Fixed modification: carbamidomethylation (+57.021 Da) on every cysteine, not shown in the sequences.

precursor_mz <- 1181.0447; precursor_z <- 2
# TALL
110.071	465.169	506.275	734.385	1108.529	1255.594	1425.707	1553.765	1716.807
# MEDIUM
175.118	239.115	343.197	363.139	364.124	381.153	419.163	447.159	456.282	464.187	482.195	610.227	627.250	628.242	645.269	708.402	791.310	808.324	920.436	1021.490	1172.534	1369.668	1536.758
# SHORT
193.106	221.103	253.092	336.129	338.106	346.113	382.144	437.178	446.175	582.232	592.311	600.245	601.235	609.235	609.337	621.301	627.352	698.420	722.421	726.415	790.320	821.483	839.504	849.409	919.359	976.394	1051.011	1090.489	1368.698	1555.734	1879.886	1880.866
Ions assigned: {"175.12": "y1", "506.28": "y4", "621.30": "y5", "734.39": "y6", "849.41": "y7", "920.44": "y8", "1021.49": "y9", "1108.53": "y10", "1255.59": "y11", "1368.70": "y12", "1425.71": "y13", "1553.77": "y14", "1716.81": "y15", "1879.89": "y16", "381.15": "b3", "482.20": "b4", "645.27": "b5", "808.32": "b6", "1536.76": "y14-NH3", "363.14": "b3-H2O", "364.12": "b3-NH3", "464.19": "b4-H2O", "465.17": "b4-NH3", "627.25": "b5-H2O", "628.24": "b5-NH3", "790.32": "b6-H2O", "791.31": "b6-NH3", "919.36": "b7-NH3", "976.39": "b8-NH3", "1172.53": "precursor-NH3²⁺", "221.10": "int. HT-H2O", "239.12": "int. HT", "253.09": "int. DH", "110.07": "immonium H"}
Match: QDHTYYQGLFSTADLDSMLR
Est. probability: 99%
Formula: C103H153N27O35S
Theoretical neutral mass: 2360.0743 Da
Mass error: +0.2 ppm
Intensity explained: 75%
Measured neutral mass: 2360.075 Da
Stretches of unproven order: Q1-H3, S17-L19

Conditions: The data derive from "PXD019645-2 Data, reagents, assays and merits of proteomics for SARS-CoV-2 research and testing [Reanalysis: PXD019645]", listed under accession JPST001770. Proteolysis was carried out with trypsin. Spectra from Orbitrap Fusion Lumos.